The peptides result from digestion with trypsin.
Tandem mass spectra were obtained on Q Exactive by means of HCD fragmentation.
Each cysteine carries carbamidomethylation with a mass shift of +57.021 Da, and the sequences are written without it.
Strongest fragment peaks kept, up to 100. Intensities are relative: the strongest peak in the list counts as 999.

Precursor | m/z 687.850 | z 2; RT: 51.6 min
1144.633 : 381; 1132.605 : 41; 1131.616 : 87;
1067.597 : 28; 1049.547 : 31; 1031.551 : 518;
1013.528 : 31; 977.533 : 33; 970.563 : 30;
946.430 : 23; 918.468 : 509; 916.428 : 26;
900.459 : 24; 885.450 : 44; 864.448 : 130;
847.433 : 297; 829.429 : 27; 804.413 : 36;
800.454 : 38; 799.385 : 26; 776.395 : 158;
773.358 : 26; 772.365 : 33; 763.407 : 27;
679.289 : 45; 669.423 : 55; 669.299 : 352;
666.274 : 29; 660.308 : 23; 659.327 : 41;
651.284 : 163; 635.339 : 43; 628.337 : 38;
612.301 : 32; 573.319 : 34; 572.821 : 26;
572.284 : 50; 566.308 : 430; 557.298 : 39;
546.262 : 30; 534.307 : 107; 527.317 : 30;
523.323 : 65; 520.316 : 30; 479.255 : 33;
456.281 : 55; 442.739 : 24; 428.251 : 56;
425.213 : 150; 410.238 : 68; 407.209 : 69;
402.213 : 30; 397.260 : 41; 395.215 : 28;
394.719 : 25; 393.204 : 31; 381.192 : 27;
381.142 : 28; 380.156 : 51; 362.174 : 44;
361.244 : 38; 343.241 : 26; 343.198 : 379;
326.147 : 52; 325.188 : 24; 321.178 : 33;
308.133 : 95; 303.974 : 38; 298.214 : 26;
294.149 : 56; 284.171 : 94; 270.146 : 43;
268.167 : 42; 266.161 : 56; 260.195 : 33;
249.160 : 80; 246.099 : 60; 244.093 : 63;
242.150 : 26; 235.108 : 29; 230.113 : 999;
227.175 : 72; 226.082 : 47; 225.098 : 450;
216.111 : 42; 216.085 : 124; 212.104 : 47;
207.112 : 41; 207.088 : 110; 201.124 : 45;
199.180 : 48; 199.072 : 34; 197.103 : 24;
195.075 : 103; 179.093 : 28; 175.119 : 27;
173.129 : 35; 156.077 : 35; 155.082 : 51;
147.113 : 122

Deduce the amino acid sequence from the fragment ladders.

Since the precursor at m/z 687.850 has charge 2+, its neutral mass is 1373.685 Da.

y series from the C-terminal end, starting value H2O + H+ (19.018):
y1 147.113: +128.095 = K
y2 294.149: +147.036 = M(+15.99)
y4 520.316: +226.167 = perhaps L/I + L/I
y5 635.339: +115.023 = D
y6 763.407: +128.068 = Q
y7 864.448: +101.041 = T
y8 977.533: +113.085 = L/I
y10 1131.616: +154.083 = a gap, perhaps G + P
Mass difference, last y ion to MH+: 243.08 = a gap, perhaps D + Q, or E + N

For the b series, read from the N-terminus and start from a proton (1.007):
b2 244.093: +243.086 = a gap, perhaps D + Q, or E + N, or G + W
b ion 612.301: +368.208 = a stretch of undetermined residues

What the steps support is [gap 243.086][gap 154.083]LTQD[gap 226.167]M(+15.99)K; they leave the rest open. Any L could be I.

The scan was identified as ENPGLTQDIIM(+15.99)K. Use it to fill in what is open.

EN accounts for the 243.086 gap (calc. 243.086).
PG accounts for the 154.083 gap (calc. 154.074).
II accounts for the 226.167 gap (calc. 226.168).
Whole peptide: calculated 1373.686 Da, measured 1373.685.

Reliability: 99%
What each peak is:
ion	m/z
y10++	566.308
y7-NH3	847.433
y7	864.448
y1	147.113
y10-CH4SO++	534.307
y10	1131.616
b2	244.093
y2	294.149
b4-H2O	380.156
b2-H2O	226.082
y5	635.339
y10-H2O++	557.298
y7-CH4SO	800.454
y8	977.533
b6	612.301
y4	520.316
y9-CH4SO	970.563
b4-NH3	381.142
y6	763.407
Likely interfering peptide: TQILAASYELHK, charge 2, m/z 687.37; its peaks: b2 230.113, y2 284.171, b3 343.198, b4 456.281, b5 527.317, y6 776.395, y8 918.468, y9 1031.551, y10 1144.633